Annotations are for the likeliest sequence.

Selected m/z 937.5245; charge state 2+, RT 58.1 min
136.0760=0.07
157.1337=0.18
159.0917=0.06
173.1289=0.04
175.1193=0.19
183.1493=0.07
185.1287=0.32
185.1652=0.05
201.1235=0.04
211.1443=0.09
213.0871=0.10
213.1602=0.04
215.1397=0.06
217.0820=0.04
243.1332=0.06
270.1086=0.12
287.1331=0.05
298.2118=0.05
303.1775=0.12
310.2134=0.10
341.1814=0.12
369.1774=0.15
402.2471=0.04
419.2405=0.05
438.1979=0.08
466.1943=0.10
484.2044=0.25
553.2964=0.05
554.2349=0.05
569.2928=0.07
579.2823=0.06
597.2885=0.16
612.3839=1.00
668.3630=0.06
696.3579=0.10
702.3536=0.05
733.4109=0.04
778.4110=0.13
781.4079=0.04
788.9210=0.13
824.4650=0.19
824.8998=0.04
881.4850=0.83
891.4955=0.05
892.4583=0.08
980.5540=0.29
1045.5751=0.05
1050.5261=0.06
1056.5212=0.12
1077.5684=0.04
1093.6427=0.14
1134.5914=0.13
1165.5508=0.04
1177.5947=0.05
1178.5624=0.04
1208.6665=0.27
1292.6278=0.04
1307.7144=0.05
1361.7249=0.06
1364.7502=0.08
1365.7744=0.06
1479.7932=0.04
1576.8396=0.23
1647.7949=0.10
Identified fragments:
* 157.1337 = a2
* 175.1193 = y1
* 183.1493 = int. LP-CO
* 185.1287 = b2
* 185.1652 = int. LV-CO
* 211.1443 = int. LP
* 213.0871 = int. PD
* 213.1602 = int. LV
* 270.1086 = int. PDG
* 298.2118 = b3
* 303.1775 = y3
* 310.2134 = int. PLV
* 369.1774 = int. PDGV
* 402.2471 = y4
* 484.2044 = int. PDGVD
* 597.2885 = int. PDGVDL
* 612.3839 = y6
* 781.4079 = b8
* 788.9210 = y16++
* 824.4650 = y8
* 881.4850 = y9
* 980.5540 = y10
* 1093.6427 = y11
* 1208.6665 = y12
* 1364.7502 = y14
* 1479.7932 = y15
* 1576.8396 = y16
Leading candidate: ALLPDGVDLVGPDPLVGAR 0.99
Modifications: none | Formula: C84H140N22O26 | Monoisotopic mass: 1873.0309 Da | Error: +1.9 ppm | Backbone bonds with an ion: 13 of 18 | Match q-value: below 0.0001 | Source protein: acetyl-CoA carboxytransferase (FRAAL1154, Q0RRK2) | Residues: 260-278 | Neutral mass: 1873.034 Da

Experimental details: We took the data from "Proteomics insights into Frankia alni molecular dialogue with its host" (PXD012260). The sample analysed here came from Frankia alni ACN14a. Experimental condition: strain: ACN14a. Digest: trypsin. Instrument | Q Exactive.